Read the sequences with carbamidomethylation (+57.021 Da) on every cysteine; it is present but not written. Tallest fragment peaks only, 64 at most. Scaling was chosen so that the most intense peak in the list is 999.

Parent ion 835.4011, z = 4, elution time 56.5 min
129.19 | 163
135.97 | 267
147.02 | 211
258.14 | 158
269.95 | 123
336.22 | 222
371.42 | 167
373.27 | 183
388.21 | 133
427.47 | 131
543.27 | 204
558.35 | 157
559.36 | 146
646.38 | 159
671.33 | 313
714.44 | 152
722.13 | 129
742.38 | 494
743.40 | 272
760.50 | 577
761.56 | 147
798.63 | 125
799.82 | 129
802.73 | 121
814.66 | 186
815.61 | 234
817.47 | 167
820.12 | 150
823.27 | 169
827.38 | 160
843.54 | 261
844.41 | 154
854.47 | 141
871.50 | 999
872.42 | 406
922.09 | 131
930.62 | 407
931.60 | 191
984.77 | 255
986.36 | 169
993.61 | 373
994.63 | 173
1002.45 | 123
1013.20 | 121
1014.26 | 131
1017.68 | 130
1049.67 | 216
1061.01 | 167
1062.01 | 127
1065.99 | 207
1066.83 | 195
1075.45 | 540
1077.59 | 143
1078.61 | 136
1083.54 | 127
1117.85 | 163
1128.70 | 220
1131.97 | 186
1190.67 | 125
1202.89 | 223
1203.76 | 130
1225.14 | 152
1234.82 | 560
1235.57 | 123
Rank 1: QREEQAEPDGTEEADK(me)SAYLM(ox)GLNSADLLK
Certainty: fair, 70%
Not ruled out: QREEQAEPDGTEEAD(me)KSAYLM(ox)GLNSADLLK (speculative, 5%); anything else (speculative, 25%)
Neutral mass: 3337.575 Da
Fragment annotation for the leading candidate: 147.02 is y1 | 373.27 is y3 | 559.36 is y5 | 646.38 is y6 | 760.50 is y7 | 930.62 is y9 | 1077.59 is y10 | 1190.67 is y11 | 827.38 is y15^2 | 1049.67 is y19^2 | 1128.70 is y21^2 | 1234.82 is y23^2 | 543.27 is b4 | 671.33 is b5 | 336.22 is b5^2 | 742.38 is b6 | 871.50 is b7 | 1083.54 is b9 | 843.54 is b15^2 | 993.61 is b18^2 | 1075.45 is b19^2 | 1065.99 is b19-H2O^2 | 135.97 is Imm-Y | 761.56 is y7 isotope | 872.42 is b7 isotope | 931.60 is y9 isotope

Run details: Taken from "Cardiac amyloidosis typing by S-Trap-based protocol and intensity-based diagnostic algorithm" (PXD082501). Source organism: Homo sapiens. Sample conditions: material: endomyocardial biopsy, amyloid-rich microdissected area; clinical group: cardiac amyloidosis; extract: S-Trap tryptic digest. Protease for the digest: trypsin. Note that the data were acquired on Orbitrap Fusion with HCD fragmentation. Fragments were measured at unit resolution, so match them within 0.5 m/z.